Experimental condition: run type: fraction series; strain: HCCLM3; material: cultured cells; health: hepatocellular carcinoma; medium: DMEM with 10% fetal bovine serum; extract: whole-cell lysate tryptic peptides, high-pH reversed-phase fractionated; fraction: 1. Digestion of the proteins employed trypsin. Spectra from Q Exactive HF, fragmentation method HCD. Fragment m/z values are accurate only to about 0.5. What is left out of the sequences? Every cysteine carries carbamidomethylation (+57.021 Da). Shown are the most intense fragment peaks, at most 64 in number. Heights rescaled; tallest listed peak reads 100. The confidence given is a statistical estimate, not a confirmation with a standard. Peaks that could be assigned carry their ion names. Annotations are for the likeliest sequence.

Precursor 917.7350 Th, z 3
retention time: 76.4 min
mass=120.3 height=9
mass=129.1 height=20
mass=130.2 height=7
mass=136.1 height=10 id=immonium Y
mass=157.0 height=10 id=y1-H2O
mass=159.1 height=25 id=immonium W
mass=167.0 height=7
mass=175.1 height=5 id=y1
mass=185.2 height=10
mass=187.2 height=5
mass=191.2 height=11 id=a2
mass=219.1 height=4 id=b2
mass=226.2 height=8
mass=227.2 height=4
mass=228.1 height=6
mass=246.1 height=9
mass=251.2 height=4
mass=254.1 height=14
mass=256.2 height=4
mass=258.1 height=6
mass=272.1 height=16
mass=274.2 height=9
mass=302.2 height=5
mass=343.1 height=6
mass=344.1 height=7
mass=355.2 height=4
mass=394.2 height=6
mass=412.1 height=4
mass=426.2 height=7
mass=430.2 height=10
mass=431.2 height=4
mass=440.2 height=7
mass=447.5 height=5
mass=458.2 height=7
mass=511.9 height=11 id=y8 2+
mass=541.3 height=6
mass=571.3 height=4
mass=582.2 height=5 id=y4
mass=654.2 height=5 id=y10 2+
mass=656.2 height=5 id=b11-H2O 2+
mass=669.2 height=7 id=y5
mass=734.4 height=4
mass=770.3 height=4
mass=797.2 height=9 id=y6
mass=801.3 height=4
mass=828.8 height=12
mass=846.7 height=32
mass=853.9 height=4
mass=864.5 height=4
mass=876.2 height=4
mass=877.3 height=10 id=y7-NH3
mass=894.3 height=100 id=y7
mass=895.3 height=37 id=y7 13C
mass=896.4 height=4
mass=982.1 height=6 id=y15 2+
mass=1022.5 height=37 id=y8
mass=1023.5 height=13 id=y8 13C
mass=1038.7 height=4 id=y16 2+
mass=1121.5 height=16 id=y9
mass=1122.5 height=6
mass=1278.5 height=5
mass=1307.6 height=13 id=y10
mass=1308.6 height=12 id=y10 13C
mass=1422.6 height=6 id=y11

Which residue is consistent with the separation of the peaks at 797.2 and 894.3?
Difference 97.1, in line with proline (P) (residue mass 97.1).

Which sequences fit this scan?
  FAPSSWIDDYFDWVKPQSSCCR [secure]